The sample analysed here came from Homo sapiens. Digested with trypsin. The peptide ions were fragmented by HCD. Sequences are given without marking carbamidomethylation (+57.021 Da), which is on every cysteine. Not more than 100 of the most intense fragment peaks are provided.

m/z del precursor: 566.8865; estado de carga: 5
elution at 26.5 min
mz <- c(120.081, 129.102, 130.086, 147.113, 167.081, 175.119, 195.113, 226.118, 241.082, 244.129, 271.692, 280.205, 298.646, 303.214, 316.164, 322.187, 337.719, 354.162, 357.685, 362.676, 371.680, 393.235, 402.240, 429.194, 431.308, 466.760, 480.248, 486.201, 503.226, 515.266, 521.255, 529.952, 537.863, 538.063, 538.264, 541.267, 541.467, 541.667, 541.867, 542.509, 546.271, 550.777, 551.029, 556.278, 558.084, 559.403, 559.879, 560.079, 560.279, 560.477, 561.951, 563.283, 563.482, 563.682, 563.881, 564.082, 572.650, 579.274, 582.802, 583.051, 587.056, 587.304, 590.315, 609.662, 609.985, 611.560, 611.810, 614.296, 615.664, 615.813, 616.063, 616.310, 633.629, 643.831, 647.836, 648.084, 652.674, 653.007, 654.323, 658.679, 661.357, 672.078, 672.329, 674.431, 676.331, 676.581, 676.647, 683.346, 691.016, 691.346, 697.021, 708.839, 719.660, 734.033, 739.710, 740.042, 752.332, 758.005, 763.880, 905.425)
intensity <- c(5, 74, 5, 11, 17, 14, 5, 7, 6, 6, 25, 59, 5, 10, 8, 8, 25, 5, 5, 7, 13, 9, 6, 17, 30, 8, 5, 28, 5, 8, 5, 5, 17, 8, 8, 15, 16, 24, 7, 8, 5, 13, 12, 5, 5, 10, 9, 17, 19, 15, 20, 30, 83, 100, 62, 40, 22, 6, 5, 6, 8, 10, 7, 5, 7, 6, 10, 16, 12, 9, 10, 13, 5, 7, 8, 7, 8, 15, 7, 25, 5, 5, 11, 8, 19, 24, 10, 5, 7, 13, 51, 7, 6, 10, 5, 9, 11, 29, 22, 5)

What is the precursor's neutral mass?
Subtract 1.00728 from the m/z and multiply the result by 5: 2829.396 Da.

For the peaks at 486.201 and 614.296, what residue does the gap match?
The residue mass of lysine (K) is 128.095, which matches the gap of 128.095.

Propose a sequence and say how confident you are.
[Gln->pyro-Glu]-QMKDKQDEEQRLKEEEEDKKRK, almost certain, 99%

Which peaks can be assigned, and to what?
y1-H2O (129.10) | y1-NH3 (130.09) | y1 (147.11) | y4-NH3²⁺ (271.69) | y4²⁺ (280.21) | b5-H2O²⁺ (298.65) | y2 (303.21) | y5²⁺ (337.72) | b6-H2O²⁺ (362.68) | b6²⁺ (371.68) | y6-H2O²⁺ (393.24) | y6²⁺ (402.24) | b7²⁺ (429.19) | y3 (431.31) | y7²⁺ (466.76) | b4 (486.20) | y4 (559.40) | precursor-H2O⁵⁺ (563.28) | precursor-NH3⁵⁺ (563.48) | precursor-NH3⁵⁺ M+1 (563.68) | precursor-NH3⁵⁺ M+2 (563.88) | precursor-NH3⁵⁺ M+3 (564.08) | y13³⁺ (572.65) | b5 (614.30) | y14³⁺ (615.66) | b15³⁺ (633.63) | y15³⁺ (658.68) | y5 (674.43) | b16³⁺ (676.65) | y16³⁺ (697.02) | b17³⁺ (719.66) | y17³⁺ (739.71) | y17³⁺ M+1 (740.04) | b18³⁺ (758.01)

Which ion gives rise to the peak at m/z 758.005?
The ion observed at m/z 758.005 is b18³⁺. It represents the first 18 residues (QMKDKQDEEQRLKEEEED), charge 3+.

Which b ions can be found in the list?
b4, b5, b6, b7, b15, b16, b17 and b18.